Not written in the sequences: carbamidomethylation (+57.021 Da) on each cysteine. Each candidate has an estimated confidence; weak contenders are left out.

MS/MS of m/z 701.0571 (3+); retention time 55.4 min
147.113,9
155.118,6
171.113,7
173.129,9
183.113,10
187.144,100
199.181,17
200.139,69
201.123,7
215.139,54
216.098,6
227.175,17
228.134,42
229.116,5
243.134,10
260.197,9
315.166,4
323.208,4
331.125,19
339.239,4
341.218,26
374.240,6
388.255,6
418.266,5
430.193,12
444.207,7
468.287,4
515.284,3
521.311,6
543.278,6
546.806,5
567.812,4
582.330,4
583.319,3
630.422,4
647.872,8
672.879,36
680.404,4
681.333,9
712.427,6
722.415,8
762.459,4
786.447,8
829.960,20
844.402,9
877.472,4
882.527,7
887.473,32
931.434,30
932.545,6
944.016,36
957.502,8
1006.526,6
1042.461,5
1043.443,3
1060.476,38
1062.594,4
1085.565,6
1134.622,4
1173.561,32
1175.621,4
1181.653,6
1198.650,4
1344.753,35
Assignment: TLIDSGAVPLKEDQFVQIK [99%]
Mods: none | Chemical formula: C95H157N23O30 | Theoretical neutral mass: 2100.1467 Da | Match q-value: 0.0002 | Neutral mass: 2100.149 Da | Order not shown by the fragments: T1-L2, G6-A7, P9-L10, Q14-V16
Peak assignments: y1 +K 147.11 | y2 +I 260.20 | y3 +Q 388.26 | y6 +QFV 762.46 | y7 +D 877.47 | y8 +E 1006.53 | y9 +K 1134.62 | y9^2+ 567.81 | y11 +PL 1344.75 | y11^2+ 672.88 | y12^2+ +V 722.42 | y14^2+ +GA 786.45 | y15^2+ +S 829.96 | y16^2+ +D 887.47 | y17^2+ +I 944.02 | b2 +TL 215.14 | a2 187.14 | internal AV 171.11 | internal LI-28 199.18 | internal SGA 216.10 | internal LI 227.18 | internal SGAV 315.17 | internal DSGA 331.13 | internal PLK 339.24
Likely co-fragmented peptide: NLLESYCFNIK [z=2] - b2 228.13 | b3 341.22 | y3 374.24 | y4 521.31 | y6 844.40 | y7 931.43 | y8 1060.48 | y9 1173.56

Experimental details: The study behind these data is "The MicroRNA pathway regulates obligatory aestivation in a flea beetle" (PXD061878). The sample was sourced from Psylliodes chrysocephalus. Enzyme: trypsin. Run on Q Exactive, fragmented with HCD.